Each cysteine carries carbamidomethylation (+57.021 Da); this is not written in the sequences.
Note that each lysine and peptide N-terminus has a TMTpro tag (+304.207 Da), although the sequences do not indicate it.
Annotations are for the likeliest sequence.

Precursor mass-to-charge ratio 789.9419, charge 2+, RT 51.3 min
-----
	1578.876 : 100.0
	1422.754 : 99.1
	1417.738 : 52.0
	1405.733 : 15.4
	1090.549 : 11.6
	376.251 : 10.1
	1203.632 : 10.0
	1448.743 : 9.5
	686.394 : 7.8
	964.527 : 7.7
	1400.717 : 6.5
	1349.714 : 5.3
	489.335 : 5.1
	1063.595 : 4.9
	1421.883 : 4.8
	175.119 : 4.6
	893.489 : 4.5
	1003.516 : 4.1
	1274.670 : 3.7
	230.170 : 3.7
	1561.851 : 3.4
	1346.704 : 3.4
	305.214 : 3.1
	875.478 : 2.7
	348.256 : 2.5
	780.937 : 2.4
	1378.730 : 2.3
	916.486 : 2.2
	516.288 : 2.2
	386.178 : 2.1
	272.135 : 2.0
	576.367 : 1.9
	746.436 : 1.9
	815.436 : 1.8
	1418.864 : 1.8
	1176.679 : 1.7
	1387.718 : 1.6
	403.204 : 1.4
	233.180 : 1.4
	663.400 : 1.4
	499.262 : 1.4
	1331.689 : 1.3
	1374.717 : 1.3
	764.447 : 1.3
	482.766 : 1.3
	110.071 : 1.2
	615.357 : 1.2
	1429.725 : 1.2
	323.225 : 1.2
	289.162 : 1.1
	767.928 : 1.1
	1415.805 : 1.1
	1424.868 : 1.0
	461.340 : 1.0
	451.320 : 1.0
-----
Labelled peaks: 175.119 = y1 +R; 289.162 = y2 +N; 403.204 = y3 +N; 516.288 = y4 +L; 615.357 = y5 +V; 686.394 = y6 +A; 815.436 = y7 +E; 916.486 = y8 +T; 1003.516 = y9 +S; 1090.549 = y10 +S; 1203.632 = y11 +I; 376.251 = b1 +A; 489.335 = b2 +I; 576.367 = b3 +S; 663.400 = b4 +S; 764.447 = b5 +T; 893.489 = b6 +E; 964.527 = b7 +A; 1063.595 = b8 +V; 1176.679 = b9 +L; 272.135 = y2-NH3; 386.178 = y3-NH3; 499.262 = y4-NH3; 746.436 = b5-H2O; 875.478 = b6-H2O; 348.256 = a1; 461.340 = a2; 780.937 = precursor-H2O^2+; 1578.876 = precursor; 305.214 = cleaved tag
Proposed sequence: AISSTEAVLNNR
ID confidence: confident
Alternatives: none close
Elemental formula: C60[13C]7H116N18[15N]2O23
Calculated monoisotopic mass: 1577.8698 Da
Share of listed intensity explained: 48%
Backbone bonds with an ion: 11 of 11
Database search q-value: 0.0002
Order not fixed by the main ion series: none

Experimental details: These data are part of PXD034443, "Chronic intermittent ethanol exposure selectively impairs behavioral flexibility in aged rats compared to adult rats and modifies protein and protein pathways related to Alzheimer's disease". The sample was obtained from Rattus norvegicus. The sample: material: hippocampus; time: young adult (8 weeks old at start); tmt mix: ethanol gavage and water gavage rats; fraction: 23. Proteins were subjected to digestion with trypsin. Instrument used: Q Exactive HF.